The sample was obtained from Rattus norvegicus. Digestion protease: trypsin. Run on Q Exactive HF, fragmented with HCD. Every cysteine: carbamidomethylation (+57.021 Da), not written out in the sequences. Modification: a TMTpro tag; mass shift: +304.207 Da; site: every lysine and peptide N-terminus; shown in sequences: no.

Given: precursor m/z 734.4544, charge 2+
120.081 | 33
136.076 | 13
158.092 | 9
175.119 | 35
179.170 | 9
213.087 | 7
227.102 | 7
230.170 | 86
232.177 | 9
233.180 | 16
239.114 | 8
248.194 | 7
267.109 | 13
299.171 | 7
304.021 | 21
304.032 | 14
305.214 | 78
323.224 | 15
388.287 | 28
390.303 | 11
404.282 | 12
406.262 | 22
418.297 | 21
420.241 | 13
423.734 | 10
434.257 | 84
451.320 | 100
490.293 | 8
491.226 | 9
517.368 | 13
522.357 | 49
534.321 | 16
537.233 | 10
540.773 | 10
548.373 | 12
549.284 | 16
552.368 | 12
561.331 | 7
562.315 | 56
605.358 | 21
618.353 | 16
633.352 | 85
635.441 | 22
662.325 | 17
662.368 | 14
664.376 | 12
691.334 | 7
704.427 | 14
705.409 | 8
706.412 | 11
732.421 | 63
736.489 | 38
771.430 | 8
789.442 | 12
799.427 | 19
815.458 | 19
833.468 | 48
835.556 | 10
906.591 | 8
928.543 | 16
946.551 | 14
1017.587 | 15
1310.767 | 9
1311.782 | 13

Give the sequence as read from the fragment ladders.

For the precursor at m/z 734.4544 in charge state 2+, the neutral mass is 1466.894 Da.

Starting from water plus a proton (19.018), the y series reads from the C-terminus:
y1 451.320: +432.302 = K(+304.21)
y2 522.357: +71.037 = A
y3 635.441: +113.084 = L/I
y4 736.489: +101.048 = T
y5 835.556: +99.067 = V
y6 906.591: +71.035 = A
Remainder from the last y ion to MH+: 561.31 = a mass that would fit A + W, or C(+57.02) + P, or E + Q, after taking off the terminal +304.21

b fragments, read from the N-terminus, starting with one proton (1.007):
b1 434.257: +433.250 = E with the terminal +304.21
b2 562.315: +128.058 = Q
b3 633.352: +71.037 = A
b4 732.421: +99.069 = V
b5 833.468: +101.047 = T
b6 946.551: +113.083 = L/I
b7 1017.587: +71.036 = A
Taking water and the last b ion from MH+ leaves 432.30 = K(+304.21)

EQAVTLAK, calculated mass 1466.895 Da, is the peptide that was matched. Caveat: nothing in these steps tells L from I.

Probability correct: 0.99
Marked peaks:
ion	m/z
y1	451.320
b3	633.352
b1	434.257
cleaved tag	305.214
b4	732.421
b2	562.315
y2	522.357
b5	833.468
y4	736.489
a1	406.262
y3	635.441
a3	605.358
b5-H2O	815.458
b6-H2O	928.543
a2	534.321
b7	1017.587
b6	946.551
a4	704.427
y5	835.556
y6	906.591
int(QAV)	299.171